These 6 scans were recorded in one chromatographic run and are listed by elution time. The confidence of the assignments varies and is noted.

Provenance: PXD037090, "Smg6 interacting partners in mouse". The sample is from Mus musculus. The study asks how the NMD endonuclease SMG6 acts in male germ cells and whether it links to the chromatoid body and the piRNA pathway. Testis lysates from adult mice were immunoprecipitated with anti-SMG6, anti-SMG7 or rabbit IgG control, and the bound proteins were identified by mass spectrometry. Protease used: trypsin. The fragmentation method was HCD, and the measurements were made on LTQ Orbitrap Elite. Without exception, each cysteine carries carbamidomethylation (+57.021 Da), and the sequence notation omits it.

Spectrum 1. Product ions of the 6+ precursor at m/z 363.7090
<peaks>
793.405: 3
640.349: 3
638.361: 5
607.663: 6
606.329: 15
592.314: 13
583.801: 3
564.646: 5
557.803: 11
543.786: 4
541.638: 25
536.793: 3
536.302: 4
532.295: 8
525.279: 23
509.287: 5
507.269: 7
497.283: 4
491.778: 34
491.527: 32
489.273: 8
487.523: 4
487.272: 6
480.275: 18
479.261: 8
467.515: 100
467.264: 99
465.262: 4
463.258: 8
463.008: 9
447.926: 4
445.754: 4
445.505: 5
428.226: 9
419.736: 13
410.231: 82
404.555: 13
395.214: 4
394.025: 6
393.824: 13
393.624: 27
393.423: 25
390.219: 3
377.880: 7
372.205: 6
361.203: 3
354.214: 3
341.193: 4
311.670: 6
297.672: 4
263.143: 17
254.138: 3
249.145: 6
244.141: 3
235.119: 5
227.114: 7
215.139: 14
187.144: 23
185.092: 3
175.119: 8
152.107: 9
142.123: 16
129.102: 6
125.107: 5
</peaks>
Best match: LTPSRPSPLPHRPR[Dimethyl]GGGGGPR
Estimated confidence: doubtful, 20%
Other candidates: LTPSR[Dimethyl]PSPLPHRPRGGGGGPR - doubtful, 5%; LTPSRPSPLPHR[Dimethyl]PRGGGGGPR - doubtful, 5%; anything else - leaning, 70%
Labelled peaks (best match):
y1+	175.119
y9++	419.736
y11+++	377.880
y12+++	410.231
y13+++	447.926
y14+++	480.275
y15+++	509.287
y16+++	541.638
b2+	215.139
y10-NH3++	489.273
y11-NH3++	557.803
y12-NH3++	606.329
b7-H2O++	361.203
a2+	187.144
PSR internal	341.193
SRPS internal	428.226
PSRPS internal	525.279

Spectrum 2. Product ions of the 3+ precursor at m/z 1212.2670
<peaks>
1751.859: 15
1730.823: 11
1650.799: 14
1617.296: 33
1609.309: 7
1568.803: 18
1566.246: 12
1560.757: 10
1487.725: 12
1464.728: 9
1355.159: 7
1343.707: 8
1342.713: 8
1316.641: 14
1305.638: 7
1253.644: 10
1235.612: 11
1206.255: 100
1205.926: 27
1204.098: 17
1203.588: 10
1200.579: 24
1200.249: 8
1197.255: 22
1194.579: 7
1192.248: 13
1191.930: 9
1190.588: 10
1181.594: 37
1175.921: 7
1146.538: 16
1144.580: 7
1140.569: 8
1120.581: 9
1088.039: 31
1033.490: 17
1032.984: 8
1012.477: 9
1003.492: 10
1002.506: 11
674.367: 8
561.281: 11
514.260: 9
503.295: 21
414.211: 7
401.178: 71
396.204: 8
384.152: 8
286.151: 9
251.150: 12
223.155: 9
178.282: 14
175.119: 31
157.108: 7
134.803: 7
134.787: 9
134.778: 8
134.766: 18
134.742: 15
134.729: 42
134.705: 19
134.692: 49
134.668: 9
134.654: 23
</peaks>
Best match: REDIFYTSKLPCTCHRPELVQPCLEQSLR via the M+2 peak
Estimated confidence: fairly confident, 90%
Order not shown by the fragments: R1-E2, F5-S8, P11-R16, P17-E18, L19-Q21, P22-E25, Q26-L28
Labelled peaks:
y1+	175.119
y4+	503.295
y8+	1002.506
y11+	1342.713
y13+	1568.803
y19++	1190.588
b2+	286.151
b3+	401.178
b4+	514.260
b8+	1012.477
b9+	1140.569
b10+	1253.644
b16++	1032.984
y1-H2O+	157.108
b3-NH3+	384.152
parent-NH3+++	1205.926
b16++ isotope	1033.490
parent-NH3+++ isotope	1206.255
y11+ isotope	1343.707

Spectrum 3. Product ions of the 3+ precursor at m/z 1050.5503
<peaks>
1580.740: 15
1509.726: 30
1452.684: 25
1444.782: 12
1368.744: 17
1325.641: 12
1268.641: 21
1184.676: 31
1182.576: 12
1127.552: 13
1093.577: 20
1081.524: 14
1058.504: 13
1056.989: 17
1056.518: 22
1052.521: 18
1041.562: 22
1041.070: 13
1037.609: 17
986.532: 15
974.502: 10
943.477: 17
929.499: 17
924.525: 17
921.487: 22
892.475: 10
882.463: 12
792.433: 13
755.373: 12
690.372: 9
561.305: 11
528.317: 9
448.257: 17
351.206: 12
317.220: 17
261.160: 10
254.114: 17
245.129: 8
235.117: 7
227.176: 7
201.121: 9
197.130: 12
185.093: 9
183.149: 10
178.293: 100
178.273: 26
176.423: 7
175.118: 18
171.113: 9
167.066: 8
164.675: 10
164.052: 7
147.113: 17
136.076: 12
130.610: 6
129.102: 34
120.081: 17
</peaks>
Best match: IKHGDLLFLFPSSLAGPSSEMETSTSVGLK via the M+1 peak
Estimated confidence: fairly confident, 90%
Order not shown by the fragments: I1-F8, P11-S12, S13-L14, P17-E20, T23-V27, G28-L29
Labelled peaks:
y1+	147.113
y3+	317.220
y8+	792.433
y9+	921.487
y10+	1052.521
y14+	1452.684
y15+	1509.726
y15++	755.373
y16+	1580.740
y21++	1056.518
b8+	924.525
b9+	1037.609
b10+	1184.676
b12+	1368.744
y1-H2O+	129.102
imm. F	120.081

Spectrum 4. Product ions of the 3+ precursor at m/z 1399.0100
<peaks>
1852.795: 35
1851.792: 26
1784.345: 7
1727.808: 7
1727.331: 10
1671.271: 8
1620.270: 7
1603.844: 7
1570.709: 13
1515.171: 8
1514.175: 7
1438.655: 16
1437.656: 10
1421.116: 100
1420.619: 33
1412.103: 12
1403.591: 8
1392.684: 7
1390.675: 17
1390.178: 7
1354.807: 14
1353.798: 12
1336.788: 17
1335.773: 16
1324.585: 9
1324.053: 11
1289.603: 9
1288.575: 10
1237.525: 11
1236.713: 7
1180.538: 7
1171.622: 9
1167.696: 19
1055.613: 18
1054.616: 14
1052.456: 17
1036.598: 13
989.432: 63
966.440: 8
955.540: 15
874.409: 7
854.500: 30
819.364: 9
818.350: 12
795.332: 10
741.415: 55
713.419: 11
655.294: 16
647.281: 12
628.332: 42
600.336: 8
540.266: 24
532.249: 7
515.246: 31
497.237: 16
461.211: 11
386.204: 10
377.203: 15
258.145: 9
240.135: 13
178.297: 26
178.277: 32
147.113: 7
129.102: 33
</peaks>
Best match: AGEKELILTVLSVPPHEADNLDPSDDSLGQSFYDYTEK via the M+2 peak
Estimated confidence: tentative, 55%
Other candidates: AGEKELILTVLSVPPHEADN[Deamidated]LDPSDDSLGQSFYDYTEK via the M+1 peak - tentative, 40%
Labelled peaks (best match):
y1+	147.113
y3+	377.203
y4+	540.266
y5+	655.294
y6+	818.350
y8+	1052.456
y12+	1437.656
y16+	1851.792
y25++	1420.619
b4+	386.204
b5+	515.246
b6+	628.332
b7+	741.415
b8+	854.500
b9+	955.540
b10+	1054.616
b11+	1167.696
b13+	1353.798
b22++	1171.622
y1-H2O+	129.102
y2-H2O+	258.145
y25-NH3++	1412.103
b5-H2O+	497.237
b10-H2O+	1036.598
b12-H2O+	1236.713
a6+	600.336
a7+	713.419
PPHE internal	461.211
PPHEA internal	532.249
PPHEAD internal	647.281
b10+ isotope	1055.613
b13+ isotope	1354.807
y25++ isotope	1421.116
y12+ isotope	1438.655
y16+ isotope	1852.795

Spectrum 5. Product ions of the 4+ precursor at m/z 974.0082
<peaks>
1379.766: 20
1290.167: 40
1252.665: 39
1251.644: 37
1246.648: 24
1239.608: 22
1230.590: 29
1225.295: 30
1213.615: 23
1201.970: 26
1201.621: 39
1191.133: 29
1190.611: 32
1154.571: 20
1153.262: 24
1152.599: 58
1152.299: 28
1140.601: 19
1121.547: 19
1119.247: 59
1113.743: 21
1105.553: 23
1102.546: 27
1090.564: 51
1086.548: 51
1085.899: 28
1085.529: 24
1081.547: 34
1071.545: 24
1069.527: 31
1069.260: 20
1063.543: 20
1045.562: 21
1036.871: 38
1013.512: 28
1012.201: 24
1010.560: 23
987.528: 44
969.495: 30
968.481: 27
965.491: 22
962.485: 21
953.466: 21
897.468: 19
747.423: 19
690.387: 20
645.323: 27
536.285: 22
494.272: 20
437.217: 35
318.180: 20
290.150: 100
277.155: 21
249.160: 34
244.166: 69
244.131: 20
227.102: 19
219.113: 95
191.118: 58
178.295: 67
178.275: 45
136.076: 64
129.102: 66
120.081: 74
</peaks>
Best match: AFAFVTFADDKVAQSLCGEDLIIKGISVHISNAEPK via the M+2 peak
Estimated confidence: fairly confident, 90%
Order not shown by the fragments: A1-F2, T6-V12, A13-Q14, S15-L16, G18-I23, G25-I26, S27-I30, S31-E34, P35-K36
Labelled peaks:
y2+	244.166
y6+	645.323
y10+	1081.547
y12+	1251.644
y13+	1379.766
y13++	690.387
y19++	1010.560
y20++	1090.564
y22++	1190.611
y24++	1290.167
y31+++	1119.247
b2+	219.113
b3+	290.150
b4+	437.217
b5+	536.285
y1-H2O+	129.102
y10-H2O+	1063.543
a2+	191.118
AFV internal	318.180
imm. F	120.081

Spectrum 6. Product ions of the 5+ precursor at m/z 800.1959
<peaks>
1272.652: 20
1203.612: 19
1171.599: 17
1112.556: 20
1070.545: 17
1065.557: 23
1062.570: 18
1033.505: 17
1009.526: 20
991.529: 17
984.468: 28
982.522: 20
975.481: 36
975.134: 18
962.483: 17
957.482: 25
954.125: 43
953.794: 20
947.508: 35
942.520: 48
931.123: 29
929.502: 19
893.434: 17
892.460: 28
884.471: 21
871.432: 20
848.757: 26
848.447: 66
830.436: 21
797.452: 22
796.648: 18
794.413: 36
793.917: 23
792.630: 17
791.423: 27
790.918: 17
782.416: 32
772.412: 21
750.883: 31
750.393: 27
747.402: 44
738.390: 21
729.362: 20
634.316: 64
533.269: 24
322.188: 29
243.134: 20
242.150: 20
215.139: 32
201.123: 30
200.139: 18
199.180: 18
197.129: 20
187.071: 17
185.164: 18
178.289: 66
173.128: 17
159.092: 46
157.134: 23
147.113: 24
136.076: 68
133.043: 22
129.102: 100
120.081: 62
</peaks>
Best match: IAHLAQIEDDRAAMVISWHLASDMDCVVTLTTDAAR via the M+1 peak
Estimated confidence: fairly confident, 90%
Order not shown by the fragments: I1-H3, L4-D9, D10-A21, S22-D23, M24-V27, T32-R36
Labelled peaks:
y5+	533.269
y6+	634.316
y7+	747.402
y8+	848.447
y9+	947.508
b3+	322.188
b9+	991.529
b21++	1171.599
b23++	1272.652
b23+++	848.757
y8-H2O+	830.436
y9-H2O+	929.502
b19-H2O++	1070.545
a2+	157.134
imm. C(cam)	133.043
imm. W	159.092